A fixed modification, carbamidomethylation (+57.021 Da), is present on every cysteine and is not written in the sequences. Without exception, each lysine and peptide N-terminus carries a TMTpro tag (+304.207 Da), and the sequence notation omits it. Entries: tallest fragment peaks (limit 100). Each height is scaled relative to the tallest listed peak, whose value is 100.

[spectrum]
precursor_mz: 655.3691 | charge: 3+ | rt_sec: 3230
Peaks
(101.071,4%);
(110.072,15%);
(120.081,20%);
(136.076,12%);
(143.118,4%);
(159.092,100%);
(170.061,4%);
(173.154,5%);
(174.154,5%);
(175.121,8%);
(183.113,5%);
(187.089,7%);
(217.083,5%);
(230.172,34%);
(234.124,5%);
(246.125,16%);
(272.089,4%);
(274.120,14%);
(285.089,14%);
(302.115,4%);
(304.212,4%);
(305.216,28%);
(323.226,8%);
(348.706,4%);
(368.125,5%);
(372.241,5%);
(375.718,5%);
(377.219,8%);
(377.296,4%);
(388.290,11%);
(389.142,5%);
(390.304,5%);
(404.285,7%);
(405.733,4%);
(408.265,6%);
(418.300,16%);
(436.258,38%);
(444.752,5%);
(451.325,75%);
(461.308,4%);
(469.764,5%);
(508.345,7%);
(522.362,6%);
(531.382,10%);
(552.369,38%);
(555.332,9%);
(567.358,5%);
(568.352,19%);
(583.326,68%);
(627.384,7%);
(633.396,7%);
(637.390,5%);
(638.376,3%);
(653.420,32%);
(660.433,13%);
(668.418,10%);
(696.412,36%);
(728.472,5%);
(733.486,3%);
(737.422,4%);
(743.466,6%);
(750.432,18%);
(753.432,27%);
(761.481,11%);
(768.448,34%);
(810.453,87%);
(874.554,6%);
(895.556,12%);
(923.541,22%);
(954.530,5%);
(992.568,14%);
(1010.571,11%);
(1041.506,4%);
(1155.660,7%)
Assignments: 451.325 y(1), 552.369 y(2), 653.420 y(3), 768.448 y(4), 954.530 y(5), 436.258 b(1), 583.326 b(2), 696.412 b(3), 753.432 b(4), 810.453 b(5), 923.541 b(6), 1010.571 b(7), 750.432 y(4)-18, 375.718 y(4)-18(2+), 992.568 b(7)-18, 408.265 a(1), 555.332 a(2), 668.418 a(3), 217.083 int(DT), 246.125 int(SW-28), 274.120 int(SW), 302.115 int(WD), 120.081 F immonium, 159.092 W immonium, 305.216 cleaved tag
Best match: MFIGGLSWDTTK
Certainty: near certain
Alternatives: -
Calculated mass: 1963.0734 Da
Mass error: +6.1 ppm
Bond coverage: 11 of 11
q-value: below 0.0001
Stretches of unproven order: none

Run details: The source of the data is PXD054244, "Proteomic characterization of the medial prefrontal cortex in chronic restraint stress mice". The sample under study is from Mus musculus. Conditions of this sample: material: medial prefrontal cortex. Digestion of the proteins employed trypsin. Note that the instrument was Orbitrap Fusion Lumos.